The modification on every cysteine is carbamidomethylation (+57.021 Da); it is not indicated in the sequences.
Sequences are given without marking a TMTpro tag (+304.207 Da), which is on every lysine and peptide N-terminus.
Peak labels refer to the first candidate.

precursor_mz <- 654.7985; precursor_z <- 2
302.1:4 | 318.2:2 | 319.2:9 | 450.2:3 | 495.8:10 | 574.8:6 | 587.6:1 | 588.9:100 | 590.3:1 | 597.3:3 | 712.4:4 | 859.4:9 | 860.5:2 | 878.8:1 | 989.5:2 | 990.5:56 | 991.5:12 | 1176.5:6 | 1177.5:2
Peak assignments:
319.2: y2
450.2: y3
597.3: y4
712.4: b3
859.4: b4
990.5: b5
1176.5: b6
302.1: y2-NH3
860.5: b4 iso1
991.5: b5 iso1
1177.5: b6 iso1
What it could be:
1. DYEFMWN (high, 99%)
Precursor error: +0.6 ppm | Intensity explained: 47% | Order not fixed by the main ion series: D1-E3

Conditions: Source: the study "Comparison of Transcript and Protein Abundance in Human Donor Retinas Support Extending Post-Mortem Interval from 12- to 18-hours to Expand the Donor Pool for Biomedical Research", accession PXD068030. Derived from Homo sapiens. Experimental condition: material: retina (macular punch inferior to fovea); mixed in multiplex: post-mortem interval 12 h and 18 h, 7 donors; fraction: high pH fraction 22% acetonitrile. Digestion: trypsin. Run on Orbitrap Eclipse, fragmented with CID. The fragment scans are low resolution (about ±0.5 m/z).